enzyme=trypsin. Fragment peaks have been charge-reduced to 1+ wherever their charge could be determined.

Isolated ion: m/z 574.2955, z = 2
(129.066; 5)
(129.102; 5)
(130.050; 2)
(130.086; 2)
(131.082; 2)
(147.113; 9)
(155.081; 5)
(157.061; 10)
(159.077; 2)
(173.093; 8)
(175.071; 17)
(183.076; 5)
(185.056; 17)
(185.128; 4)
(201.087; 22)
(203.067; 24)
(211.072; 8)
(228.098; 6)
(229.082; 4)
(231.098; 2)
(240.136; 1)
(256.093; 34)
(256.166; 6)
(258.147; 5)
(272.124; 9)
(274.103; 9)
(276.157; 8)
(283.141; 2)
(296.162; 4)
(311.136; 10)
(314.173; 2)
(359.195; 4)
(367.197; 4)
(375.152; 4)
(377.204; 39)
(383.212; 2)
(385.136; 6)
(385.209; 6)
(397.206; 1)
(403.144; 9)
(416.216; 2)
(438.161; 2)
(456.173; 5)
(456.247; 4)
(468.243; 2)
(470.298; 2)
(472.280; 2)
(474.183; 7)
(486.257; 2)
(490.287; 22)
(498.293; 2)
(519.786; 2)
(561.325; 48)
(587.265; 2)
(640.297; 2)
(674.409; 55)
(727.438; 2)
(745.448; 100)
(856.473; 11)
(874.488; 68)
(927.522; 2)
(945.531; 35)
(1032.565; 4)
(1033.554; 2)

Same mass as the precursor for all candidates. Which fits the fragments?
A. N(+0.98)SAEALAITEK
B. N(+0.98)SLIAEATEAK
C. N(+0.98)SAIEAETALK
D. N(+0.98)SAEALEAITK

The answer is N(+0.98)SAEALAITEK, option A. The number of matched b and y ions is 15 for A, 4 for B, 8 for C and 12 for D.

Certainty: very strong, 99%
Peak annotations: y_7 (745.45), y_8 (874.49), y_6 (674.41), y_5 (561.33), y_3 (377.20), y_9 (945.53), b_3-H2O (256.09), b_2 (203.07), y_4 (490.29), int(AE) (201.09), a_2 (175.07), b_2-H2O (185.06), y_8-H2O (856.47), int(AEA) (272.12), y_1 (147.11), b_4 (403.14), b_3 (274.10), int(AE-CO) (173.09), y_2 (276.16), b_5 (474.18), b_4-H2O (385.14), int(ALA) (256.17), int(AEAL) (385.21), b_5-H2O (456.17), y_1-H2O (129.10), y_2-H2O (258.15), int(AE-H2O) (183.08), int(EAL-H2O) (296.16), y_3-H2O (359.20), a_4 (375.15), y_10 (1032.57), int(AL) (185.13), int(SA-CO) (131.08), int(EAL) (314.17), int(SA) (159.08), b_7-H2O (640.30), y_7-H2O (727.44), int(TE) (231.10), b_6 (587.27), y_1-NH3 (130.09), y_9-H2O (927.52), y_4-H2O (472.28)